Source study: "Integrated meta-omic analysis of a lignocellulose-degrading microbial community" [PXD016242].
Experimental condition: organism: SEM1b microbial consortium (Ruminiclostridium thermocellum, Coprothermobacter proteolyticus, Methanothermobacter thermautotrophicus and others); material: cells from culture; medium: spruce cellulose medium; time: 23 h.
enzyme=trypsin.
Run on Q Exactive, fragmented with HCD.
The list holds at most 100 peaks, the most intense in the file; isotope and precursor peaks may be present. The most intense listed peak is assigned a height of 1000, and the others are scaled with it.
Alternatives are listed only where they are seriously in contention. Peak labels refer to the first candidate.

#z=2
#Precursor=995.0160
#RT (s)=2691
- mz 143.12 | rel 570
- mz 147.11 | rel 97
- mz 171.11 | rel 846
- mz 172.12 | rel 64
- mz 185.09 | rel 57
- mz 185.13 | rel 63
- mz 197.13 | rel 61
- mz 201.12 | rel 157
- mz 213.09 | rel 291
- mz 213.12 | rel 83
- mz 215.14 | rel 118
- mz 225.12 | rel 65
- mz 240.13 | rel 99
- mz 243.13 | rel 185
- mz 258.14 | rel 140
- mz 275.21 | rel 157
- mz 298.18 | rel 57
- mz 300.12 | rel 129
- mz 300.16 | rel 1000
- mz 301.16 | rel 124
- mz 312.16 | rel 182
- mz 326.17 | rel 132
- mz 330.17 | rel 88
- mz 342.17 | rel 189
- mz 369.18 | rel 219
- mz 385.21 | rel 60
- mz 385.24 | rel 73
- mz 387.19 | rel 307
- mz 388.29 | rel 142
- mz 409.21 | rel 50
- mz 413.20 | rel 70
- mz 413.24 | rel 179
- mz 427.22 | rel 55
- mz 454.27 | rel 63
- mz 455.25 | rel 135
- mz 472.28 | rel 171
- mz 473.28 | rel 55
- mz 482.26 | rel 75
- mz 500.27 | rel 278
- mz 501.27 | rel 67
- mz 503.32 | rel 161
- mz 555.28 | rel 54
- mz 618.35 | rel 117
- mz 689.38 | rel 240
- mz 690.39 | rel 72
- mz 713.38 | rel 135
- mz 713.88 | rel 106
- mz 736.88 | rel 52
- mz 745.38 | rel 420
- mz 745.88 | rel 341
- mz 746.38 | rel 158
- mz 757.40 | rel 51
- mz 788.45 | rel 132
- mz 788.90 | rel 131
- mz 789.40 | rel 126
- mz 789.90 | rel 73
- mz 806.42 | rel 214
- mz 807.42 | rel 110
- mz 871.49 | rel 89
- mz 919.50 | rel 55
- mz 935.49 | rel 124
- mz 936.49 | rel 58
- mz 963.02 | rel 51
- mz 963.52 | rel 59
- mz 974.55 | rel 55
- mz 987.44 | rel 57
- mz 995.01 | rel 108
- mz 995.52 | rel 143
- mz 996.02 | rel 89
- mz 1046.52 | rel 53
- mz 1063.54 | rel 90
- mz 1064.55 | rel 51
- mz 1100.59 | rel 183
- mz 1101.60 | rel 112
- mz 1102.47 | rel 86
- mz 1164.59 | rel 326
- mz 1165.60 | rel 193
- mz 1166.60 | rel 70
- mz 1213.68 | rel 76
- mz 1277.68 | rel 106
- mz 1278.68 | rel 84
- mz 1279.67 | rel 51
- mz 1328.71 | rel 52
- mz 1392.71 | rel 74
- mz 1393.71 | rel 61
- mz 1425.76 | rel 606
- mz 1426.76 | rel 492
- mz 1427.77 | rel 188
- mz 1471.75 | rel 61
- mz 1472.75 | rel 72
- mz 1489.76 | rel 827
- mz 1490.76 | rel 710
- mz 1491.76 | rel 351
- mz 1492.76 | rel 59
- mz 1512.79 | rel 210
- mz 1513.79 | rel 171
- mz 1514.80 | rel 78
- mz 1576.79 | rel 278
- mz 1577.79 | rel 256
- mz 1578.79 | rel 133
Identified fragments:
  143.12 a2
  147.11 y1
  171.11 b2
  172.12 b2 isotope
  185.09 int(SP)
  197.13 int(IT-H2O)
  201.12 int(LS)
  213.09 int(PD)
  215.14 int(IT)
  225.12 int(LE-H2O)
  243.13 int(LE)
  275.21 y2
  298.18 int(LSP)
  300.12 int(SPD)
  300.16 b3
  301.16 b3 isotope
  312.16 int(ELS-H2O)
  326.17 int(PDI)
  330.17 int(ELS)
  385.24 a4
  388.29 y3
  413.20 int(LSPD)
  413.24 b4
  427.22 int(ELSP)
  472.28 a5
  473.28 a5 isotope
  482.26 b5-H2O
  500.27 b5
  501.27 b5 isotope
  503.32 y4
  555.28 int(PDITQ)
  618.35 y5
  689.38 y6
  690.39 y6 isotope
  713.38 y13-CH4SO^2
  713.88 y13-CH4SO^2 isotope
  745.38 y13^2
  745.88 y13^2 isotope
  746.38 y13^2 2nd isotope
  788.45 y7
  788.90 y14^2
  789.40 y14^2 isotope
  789.90 y14^2 2nd isotope
  871.49 y8-CH4SO
  935.49 y8
  936.49 y8 isotope
  963.02 prec-CH4SO^2
  963.52 prec-CH4SO^2 isotope
  995.01 prec^2
  995.52 prec^2 isotope
  996.02 prec^2 2nd isotope
  1046.52 y9-NH3
  1063.54 y9
  1064.55 y9 isotope
  1100.59 y10-CH4SO
  1101.60 y10-CH4SO isotope
  1164.59 y10
  1165.60 y10 isotope
  1166.60 y10 2nd isotope
  1213.68 y11-CH4SO
  1277.68 y11
  1278.68 y11 isotope
  1328.71 y12-CH4SO
  1392.71 y12
  1393.71 y12 isotope
  1425.76 y13-CH4SO
  1426.76 y13-CH4SO isotope
  1427.77 y13-CH4SO 2nd isotope
  1471.75 y13-H2O
  1472.75 y13-H2O isotope
  1489.76 y13
  1490.76 y13 isotope
  1491.76 y13 2nd isotope
  1492.76 y13 3rd isotope
  1512.79 y14-CH4SO
  1513.79 y14-CH4SO isotope
  1514.80 y14-CH4SO 2nd isotope
  1576.79 y14
  1577.79 y14 isotope
  1578.79 y14 2nd isotope
Potential peptides:
1) GLELSPDITQM(+15.99)VADDLKK: 99%
Mods: oxidation on M11 | Molecular formula: C85H145N21O31S | Calculated mass: 1988.0136 Da | Explained intensity: 87% | Bond coverage: 16 of 17 | Protein: Aspartokinase (Cthe_1375, A3DF78) | Location: 82-99